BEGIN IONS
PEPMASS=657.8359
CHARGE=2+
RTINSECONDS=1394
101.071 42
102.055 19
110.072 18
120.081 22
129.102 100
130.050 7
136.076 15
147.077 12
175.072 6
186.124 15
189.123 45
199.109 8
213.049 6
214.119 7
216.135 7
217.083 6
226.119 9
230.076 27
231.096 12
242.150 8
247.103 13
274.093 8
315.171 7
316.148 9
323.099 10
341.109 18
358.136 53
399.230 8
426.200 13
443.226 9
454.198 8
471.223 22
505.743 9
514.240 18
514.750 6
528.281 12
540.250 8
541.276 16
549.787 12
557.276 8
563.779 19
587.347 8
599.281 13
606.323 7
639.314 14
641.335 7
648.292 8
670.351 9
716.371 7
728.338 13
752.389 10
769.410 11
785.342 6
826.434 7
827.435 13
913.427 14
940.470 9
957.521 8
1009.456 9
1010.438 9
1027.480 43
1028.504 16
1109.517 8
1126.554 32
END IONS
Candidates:
1) DNQLQEGKNVIG	99%
PTMs: none; Error: -0.2 ppm; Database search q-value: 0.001; Protein match: Transgelin-2 (TAGLN2, P37802); Location: 164-175; Taxon: Homo sapiens; Order not fixed by the main ion series: D1-N2, I11-G12
Interpreted peaks: 189.123 is y2, 587.347 is y6, 957.521 is y9, 230.076 is b2, 358.136 is b3, 471.223 is b4, 599.281 is b5, 785.342 is b7, 913.427 is b8, 1027.480 is b9, 514.240 is b9^2, 1126.554 is b10, 563.779 is b10^2, 826.434 is y8-H2O, 827.435 is y8-NH3, 213.049 is b2-NH3, 341.109 is b3-NH3, 454.198 is b4-NH3, 1009.456 is b9-H2O, 1010.438 is b9-NH3, 1109.517 is b10-NH3, 443.226 is a4, 186.124 is internal GK, 214.119 is internal NV, 242.150 is internal QL, 101.071 is immonium Q, 102.055 is immonium E

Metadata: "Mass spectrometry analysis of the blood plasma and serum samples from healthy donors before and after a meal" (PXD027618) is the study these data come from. organism=Homo sapiens. The sample: material: blood serum; clinical group: healthy; extract: endogenous peptides (below 10 kDa ultrafiltrate, C18 desalted). Digestion protocol: none (no protease). The instrument used was Q Exactive HF.